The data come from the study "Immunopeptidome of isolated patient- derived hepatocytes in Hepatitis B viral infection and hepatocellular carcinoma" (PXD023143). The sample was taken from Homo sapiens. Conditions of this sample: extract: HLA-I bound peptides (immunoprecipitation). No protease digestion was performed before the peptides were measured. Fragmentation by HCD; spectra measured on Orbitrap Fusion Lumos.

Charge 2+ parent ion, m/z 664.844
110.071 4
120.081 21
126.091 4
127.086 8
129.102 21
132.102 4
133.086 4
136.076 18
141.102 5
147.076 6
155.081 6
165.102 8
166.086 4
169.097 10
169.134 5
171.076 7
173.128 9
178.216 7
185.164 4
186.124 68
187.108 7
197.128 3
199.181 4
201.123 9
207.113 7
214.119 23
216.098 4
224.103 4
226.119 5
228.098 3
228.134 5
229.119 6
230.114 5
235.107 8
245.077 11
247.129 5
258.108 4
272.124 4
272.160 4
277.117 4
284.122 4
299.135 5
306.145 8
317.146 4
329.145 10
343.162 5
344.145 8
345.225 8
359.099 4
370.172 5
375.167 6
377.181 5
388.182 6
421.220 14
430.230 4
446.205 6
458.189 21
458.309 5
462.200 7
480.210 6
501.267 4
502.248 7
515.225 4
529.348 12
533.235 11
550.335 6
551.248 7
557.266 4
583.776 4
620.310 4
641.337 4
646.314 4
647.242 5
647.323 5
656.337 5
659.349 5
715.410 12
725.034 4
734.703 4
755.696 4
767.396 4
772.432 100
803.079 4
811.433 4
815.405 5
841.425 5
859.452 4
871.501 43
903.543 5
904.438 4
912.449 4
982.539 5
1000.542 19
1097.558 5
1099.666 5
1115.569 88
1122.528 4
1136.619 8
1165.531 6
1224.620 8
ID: NVDEVGGEALGRL
Conf.: almost certain, 99%
PTMs: none; Explained intensity: 51%; Bond coverage: 9 of 12; Source protein: Hemoglobin subunit beta (HBB, P68871); Neutral mass: 1327.673 Da; Residues whose order the peaks leave open: N1-V2, G7-E8, G11-R12
Peaks accounted for:
y1 +L 132.10
y3 +GR 345.23
y4 +L 458.31
y5 +A 529.35
y7 +GE 715.41
y8 +G 772.43
y9 +V 871.50
y10 +E 1000.54
y11 +D 1115.57
b2 +NV 214.12
b3 +D 329.15
b4 +E 458.19
y10-H2O 982.54
y11-H2O 1097.56
a2 186.12
parent-NH3++ 656.34
EV-CO internal 201.12
EV internal 229.12
DE internal 245.08
GEA internal 258.11
EVGG internal 343.16
VDE internal 344.15